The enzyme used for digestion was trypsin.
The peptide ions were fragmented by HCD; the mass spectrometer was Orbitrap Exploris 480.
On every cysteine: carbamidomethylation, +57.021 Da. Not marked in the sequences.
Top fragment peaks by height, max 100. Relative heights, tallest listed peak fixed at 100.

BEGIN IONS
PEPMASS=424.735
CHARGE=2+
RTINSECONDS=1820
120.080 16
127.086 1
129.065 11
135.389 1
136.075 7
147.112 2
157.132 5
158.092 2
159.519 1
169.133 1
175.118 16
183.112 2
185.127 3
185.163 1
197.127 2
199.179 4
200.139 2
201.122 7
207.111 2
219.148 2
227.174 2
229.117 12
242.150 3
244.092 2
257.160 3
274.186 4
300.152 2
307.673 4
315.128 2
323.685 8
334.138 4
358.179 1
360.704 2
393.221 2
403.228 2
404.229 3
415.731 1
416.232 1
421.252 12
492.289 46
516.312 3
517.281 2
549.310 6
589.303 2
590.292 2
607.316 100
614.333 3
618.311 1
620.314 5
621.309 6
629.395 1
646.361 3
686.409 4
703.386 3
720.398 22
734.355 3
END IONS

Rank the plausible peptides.
GAIDAFVR
Assignment confidence: 0.99

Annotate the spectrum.
120.080,imm F
129.065,b(2)
157.132,int. AI-CO
158.092,y(1)-NH3
175.118,y(1)
185.127,int. AI
201.122,int. ID-CO
229.117,int. ID
242.150,b(3)
257.160,y(2)-NH3
274.186,y(2)
300.152,int. AID
334.138,int. DAF
360.704,y(6)++
404.229,y(3)-NH3
415.731,p-H2O++
416.232,p-H2O++ M+1
421.252,y(3)
492.289,y(4)
589.303,y(5)-H2O
590.292,y(5)-NH3
607.316,y(5)
720.398,y(6)